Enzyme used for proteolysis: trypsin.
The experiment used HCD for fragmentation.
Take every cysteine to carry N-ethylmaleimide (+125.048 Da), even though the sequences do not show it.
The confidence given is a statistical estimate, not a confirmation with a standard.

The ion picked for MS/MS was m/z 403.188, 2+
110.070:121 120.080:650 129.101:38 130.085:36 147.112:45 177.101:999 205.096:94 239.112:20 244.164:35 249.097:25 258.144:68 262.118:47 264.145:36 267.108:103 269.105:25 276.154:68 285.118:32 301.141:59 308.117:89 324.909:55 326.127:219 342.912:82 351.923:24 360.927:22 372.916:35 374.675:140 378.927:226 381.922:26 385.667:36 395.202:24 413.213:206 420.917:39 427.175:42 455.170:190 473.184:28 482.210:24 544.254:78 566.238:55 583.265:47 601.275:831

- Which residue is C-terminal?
  K, lysine.

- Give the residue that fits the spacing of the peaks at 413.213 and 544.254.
  With a residue mass of 131.040, methionine (M) matches the gap of 131.041.

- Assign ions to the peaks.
  110.070 H immonium; 120.080 F immonium; 129.101 y1-H2O; 130.085 y1-NH3; 147.112 y1; 177.101 a2; 205.096 b2; 239.112 internal-HE-CO; 249.097 internal-HE-H2O; 258.144 y2-H2O; 262.118 b3; 267.108 internal-HE; 269.105 internal-MH; 276.154 y2; 301.141 y5^2+; 326.127 internal-GMH; 374.675 y6^2+; 395.202 y3-H2O; 413.213 y3; 455.170 internal-GMHE; 544.254 y4; 583.265 y5-H2O; 601.275 y5

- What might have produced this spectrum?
  1) GFGMHEK (prob. 99%)

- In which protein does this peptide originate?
  6-phosphogluconate dehydrogenase, decarboxylating (AAT19DRAFT_15167, A0A2T0A6H7, Rhodotorula toruloides), residues 209 to 215; the same sequence is also encoded elsewhere (other genes: 3).

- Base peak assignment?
  The signal at m/z 177.101 is annotated a2: the first 2 residues (GF), charge 1+, minus CO.

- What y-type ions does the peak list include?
  y1, y2, y3, y4, y5 and y6.

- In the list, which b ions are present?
  b2 and b3.